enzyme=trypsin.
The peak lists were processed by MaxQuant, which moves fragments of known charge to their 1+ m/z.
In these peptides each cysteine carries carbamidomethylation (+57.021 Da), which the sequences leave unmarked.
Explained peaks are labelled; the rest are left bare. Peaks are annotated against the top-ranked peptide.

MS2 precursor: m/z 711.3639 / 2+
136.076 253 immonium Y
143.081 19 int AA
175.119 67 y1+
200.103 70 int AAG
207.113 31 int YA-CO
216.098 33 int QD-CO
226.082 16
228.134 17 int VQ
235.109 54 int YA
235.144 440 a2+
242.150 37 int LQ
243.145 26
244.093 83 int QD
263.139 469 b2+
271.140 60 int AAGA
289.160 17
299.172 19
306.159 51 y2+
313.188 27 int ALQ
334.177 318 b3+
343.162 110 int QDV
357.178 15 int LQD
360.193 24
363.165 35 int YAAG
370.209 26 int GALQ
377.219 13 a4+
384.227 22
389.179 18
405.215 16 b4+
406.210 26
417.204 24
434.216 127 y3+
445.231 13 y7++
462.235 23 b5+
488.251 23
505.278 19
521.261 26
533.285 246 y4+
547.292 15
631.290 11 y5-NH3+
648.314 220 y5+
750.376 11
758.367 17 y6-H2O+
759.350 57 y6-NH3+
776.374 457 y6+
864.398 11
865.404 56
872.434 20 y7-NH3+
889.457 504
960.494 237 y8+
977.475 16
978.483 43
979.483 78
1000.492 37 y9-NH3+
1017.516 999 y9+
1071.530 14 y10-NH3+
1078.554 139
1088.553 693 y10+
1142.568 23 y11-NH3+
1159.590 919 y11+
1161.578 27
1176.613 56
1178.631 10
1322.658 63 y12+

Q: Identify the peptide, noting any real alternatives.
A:
1. VYAAGALQDVQMR: 99%

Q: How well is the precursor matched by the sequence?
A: Error 0.0 ppm vs. calculated m/z 711.3639.